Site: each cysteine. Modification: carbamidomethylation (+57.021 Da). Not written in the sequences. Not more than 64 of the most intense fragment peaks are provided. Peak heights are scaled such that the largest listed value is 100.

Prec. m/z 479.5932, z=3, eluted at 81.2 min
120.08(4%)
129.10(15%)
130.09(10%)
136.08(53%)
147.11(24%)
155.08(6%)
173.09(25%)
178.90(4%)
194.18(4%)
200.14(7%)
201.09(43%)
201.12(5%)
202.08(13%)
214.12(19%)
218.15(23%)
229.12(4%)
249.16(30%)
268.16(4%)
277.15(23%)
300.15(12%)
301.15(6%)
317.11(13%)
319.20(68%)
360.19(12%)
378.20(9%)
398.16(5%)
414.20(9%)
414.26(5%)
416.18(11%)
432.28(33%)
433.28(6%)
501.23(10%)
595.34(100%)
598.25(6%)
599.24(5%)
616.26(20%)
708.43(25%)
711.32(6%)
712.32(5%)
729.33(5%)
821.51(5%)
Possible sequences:
* AEVNSDLIYITAK | 99%
Mods: none
Precursor mass error: +1.3 ppm
Intensity explained: 95%
Bonds covered: 11 of 12
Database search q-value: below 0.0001
From protein: Coagulation factor XIII A chain (F13A1, P00488)
Measured neutral mass: 1435.758 Da
Residues whose order the peaks leave open: A1-E2
Identified fragments: y1-18 129.10; y1-17 130.09; immonium Y 136.08; y1 147.11; a2 173.09; y2-18 200.14; b2 201.09; y2-17 201.12; internal NS 202.08; internal VN 214.12; y2 218.15; internal EV 229.12; internal IY-28 249.16; internal IY 277.15; b3 300.15; internal VNS 301.15; internal NSD 317.11; y3 319.20; internal YIT-18 360.19; internal YIT 378.20; b4 414.20; y4-18 414.26; internal VNSD 416.18; y4 432.28; b5 501.23; y5 595.34; b6-18 598.25; b6-17 599.24; b6 616.26; y6 708.43; b7-18 711.32; b7-17 712.32; b7 729.33; y7 821.51

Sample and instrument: This sample is of Homo sapiens origin. Recorded for this sample: material: L-PRF conditioned medium; extract: conditioned medium, 3 kDa ultrafiltration. Digestion was done with trypsin. Data were collected with HCD fragmentation on LTQ Orbitrap Elite.